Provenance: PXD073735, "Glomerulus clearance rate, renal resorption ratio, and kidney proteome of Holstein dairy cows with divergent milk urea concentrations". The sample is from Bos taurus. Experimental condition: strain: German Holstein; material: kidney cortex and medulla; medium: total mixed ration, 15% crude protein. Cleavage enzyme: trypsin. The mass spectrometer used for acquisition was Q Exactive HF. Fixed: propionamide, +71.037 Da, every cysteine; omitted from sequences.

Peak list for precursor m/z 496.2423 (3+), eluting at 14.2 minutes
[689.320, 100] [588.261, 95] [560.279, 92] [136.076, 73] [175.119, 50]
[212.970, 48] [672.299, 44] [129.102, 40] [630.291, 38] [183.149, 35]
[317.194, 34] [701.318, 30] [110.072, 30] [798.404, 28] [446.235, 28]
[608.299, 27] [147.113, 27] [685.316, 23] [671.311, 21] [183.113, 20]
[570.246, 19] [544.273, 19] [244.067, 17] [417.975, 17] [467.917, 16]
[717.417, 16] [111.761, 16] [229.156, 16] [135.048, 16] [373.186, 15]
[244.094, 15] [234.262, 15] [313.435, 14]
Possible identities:
  KSENEPIENEAAR: high
Mods: none; Error: -0.6 ppm; Matched intensity: 50%; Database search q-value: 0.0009; Precursor neutral mass: 1485.705 Da; Cleavage: one end was not made by the enzyme; Order not shown by the fragments: K1-E5
Fragment matches: {"y1": 175.119, "y3": 317.194, "y4": 446.235, "y5": 560.279, "y6": 689.320, "b5": 588.261, "b6": 685.316, "b7": 798.404, "y6-H2O": 671.311, "y6-NH3": 672.299, "b5-H2O": 570.246, "int EN": 244.094}